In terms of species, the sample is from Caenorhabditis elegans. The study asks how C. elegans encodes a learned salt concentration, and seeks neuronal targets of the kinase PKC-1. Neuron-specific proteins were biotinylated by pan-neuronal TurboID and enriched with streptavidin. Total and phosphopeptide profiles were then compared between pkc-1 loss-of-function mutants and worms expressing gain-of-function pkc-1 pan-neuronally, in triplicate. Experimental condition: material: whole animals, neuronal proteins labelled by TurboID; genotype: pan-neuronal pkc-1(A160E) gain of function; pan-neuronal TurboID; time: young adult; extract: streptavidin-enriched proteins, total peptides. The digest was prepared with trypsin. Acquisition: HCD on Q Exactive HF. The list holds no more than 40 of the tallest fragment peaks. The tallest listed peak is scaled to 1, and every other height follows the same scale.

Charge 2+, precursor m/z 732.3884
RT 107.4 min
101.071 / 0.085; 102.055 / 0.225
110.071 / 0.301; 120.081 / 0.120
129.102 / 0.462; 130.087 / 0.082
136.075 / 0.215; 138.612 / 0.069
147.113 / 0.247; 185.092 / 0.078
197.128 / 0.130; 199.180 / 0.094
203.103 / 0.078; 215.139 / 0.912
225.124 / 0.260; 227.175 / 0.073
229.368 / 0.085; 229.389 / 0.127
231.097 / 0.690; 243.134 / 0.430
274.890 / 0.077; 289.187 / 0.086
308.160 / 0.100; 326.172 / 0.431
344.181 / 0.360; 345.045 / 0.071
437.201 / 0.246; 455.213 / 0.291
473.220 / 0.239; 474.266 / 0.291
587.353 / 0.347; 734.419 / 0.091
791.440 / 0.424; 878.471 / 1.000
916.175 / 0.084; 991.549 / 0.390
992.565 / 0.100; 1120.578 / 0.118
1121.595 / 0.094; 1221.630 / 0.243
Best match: EITEISGFIGQAAK
ID confidence: 0.99
Elemental formula: C65H106N16O22
Monoisotopic mass: 1462.7668 Da
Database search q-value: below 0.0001
Residues whose order the peaks leave open: E1-I2, G10-Q11
Peak identities:
878.471	y9+
215.139	a2+
231.097	int(TE)
129.102	y1-H2O+
326.172	b3-H2O+
243.134	b2+
791.440	y8+
991.549	y10+
344.181	b3+
587.353	y6+
455.213	b4-H2O+
474.266	y5+
225.124	b2-H2O+
147.113	y1+
473.220	b4+
102.055	a1+
120.081	immonium F
734.419	y7+
289.187	y3+
101.071	immonium Q
130.087	y1-NH3+
203.103	int(TE-CO)